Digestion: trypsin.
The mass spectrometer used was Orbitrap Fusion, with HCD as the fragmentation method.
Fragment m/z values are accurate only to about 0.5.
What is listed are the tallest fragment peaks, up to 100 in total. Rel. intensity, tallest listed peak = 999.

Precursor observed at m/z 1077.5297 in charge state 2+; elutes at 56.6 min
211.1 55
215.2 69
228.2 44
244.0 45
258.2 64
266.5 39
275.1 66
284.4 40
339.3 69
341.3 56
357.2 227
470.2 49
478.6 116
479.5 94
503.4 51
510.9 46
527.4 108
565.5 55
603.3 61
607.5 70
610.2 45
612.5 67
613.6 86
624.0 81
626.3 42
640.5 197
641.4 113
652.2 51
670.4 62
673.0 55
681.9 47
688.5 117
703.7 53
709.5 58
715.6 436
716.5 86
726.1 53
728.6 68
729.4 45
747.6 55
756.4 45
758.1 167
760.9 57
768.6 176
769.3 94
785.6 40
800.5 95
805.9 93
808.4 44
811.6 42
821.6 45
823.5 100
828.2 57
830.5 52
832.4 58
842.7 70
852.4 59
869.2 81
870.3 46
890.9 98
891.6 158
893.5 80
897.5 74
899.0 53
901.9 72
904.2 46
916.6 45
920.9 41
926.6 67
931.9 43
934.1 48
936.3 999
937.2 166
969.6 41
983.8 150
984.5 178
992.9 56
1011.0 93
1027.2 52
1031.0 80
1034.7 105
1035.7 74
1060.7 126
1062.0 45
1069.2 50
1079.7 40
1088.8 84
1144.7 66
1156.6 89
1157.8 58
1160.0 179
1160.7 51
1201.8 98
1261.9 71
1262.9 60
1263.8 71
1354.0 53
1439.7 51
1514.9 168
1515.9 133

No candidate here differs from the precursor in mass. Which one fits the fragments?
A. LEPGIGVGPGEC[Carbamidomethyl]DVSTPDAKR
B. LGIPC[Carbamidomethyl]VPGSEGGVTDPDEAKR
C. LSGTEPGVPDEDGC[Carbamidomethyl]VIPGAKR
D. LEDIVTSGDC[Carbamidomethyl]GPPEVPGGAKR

Candidate B. Looking at matched b and y ions, we get 1 for A, 14 for B, 5 for C and 5 for D.

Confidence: confident
Identified fragments:
503.4 → y(4)
715.6 → y(6)
830.5 → y(7)
1031.0 → y(9)
1144.7 → y(11)
1514.9 → y(15)
758.1 → y(15)^2+
936.3 → y(18)^2+
284.4 → b(3)
640.5 → b(6)
1439.7 → b(15)
357.2 → y(3)-17
983.8 → y(19)-18^2+
266.5 → b(3)-18
612.5 → a(6)
716.5 → y(6) isotope
1515.9 → y(15) isotope